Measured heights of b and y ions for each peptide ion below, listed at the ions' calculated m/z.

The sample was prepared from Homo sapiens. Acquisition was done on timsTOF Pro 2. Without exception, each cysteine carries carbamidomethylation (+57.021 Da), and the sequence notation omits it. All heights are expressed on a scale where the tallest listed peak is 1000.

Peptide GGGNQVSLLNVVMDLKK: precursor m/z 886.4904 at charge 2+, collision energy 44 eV
(1497.773 292) <b15>,
(1486.866 310) <y13>,
(1384.689 323) <b14>,
(1358.808 332) <y12>,
(1269.662 234) <b13>,
(1259.739 535) <y11>,
(1172.707 496) <y10>,
(1138.621 469) <b12>,
(1059.623 164) <y9>,
(1039.553 478) <b11>,
(946.539 350) <y8>,
(940.485 721) <b10>,
(832.496 190) <y7>,
(826.442 336) <b9>,
(733.428 549) <y6>,
(713.358 876) <b8>,
(634.359 412) <y5>,
(600.274 363) <b7>,
(513.242 664) <b6>,
(503.319 818) <y4>,
(414.173 314) <b5>,
(388.292 504) <y3>,
(286.115 823) <b4>,
(275.208 1000) <y2>

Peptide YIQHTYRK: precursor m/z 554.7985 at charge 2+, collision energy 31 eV
(962.484 340) <b7>,
(945.526 680) <y7>,
(832.442 740) <y6>,
(704.384 547) <y5>,
(567.325 867) <y4>,
(542.272 773) <b4>,
(277.155 1000) <b2>

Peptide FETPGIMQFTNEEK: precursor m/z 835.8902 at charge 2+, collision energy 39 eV
(1394.662 660) <y12>,
(1293.614 646) <y11>,
(1196.562 810) <y10>,
(1051.492 564) <b9>,
(1026.456 306) <y8>,
(904.423 354) <b8>,
(895.416 435) <y7>,
(767.357 701) <y6>,
(645.324 701) <b6>,
(620.289 1000) <y5>,
(532.240 551) <b5>,
(519.241 660) <y4>,
(277.118 816) <b2>

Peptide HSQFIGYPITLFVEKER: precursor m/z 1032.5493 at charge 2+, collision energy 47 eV
(1451.789 329) <y12>,
(1231.704 808) <y10>,
(833.394 370) <b7>,
(807.436 925) <y6>,
(670.331 706) <b6>,
(613.309 884) <b5>,
(561.299 1000) <y4>,
(500.225 747) <b4>,
(432.257 726) <y3>

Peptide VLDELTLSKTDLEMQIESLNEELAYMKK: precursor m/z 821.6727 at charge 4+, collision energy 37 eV
(1454.720 293) <y12>,
(1357.685 557) <y23++>,
(1215.647 281) <b11>,
(1092.532 497) <y18++>,
(913.955 940) <y15++>,
(882.475 419) <y7>,
(784.445 898) <b7>,
(784.405 701) <y13++>,
(729.390 623) <b13++>,
(727.863 1000) <y12++>,
(671.361 791) <b6>,
(663.342 623) <y11++>,
(570.313 850) <b5>,
(457.229 754) <b4>,
(328.187 467) <b3>

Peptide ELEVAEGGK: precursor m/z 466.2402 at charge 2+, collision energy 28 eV
(802.430 669) <y8>,
(728.346 415) <b7>,
(689.346 581) <y7>,
(671.325 358) <b6>,
(560.304 1000) <y6>,
(461.235 611) <y5>,
(390.198 489) <y4>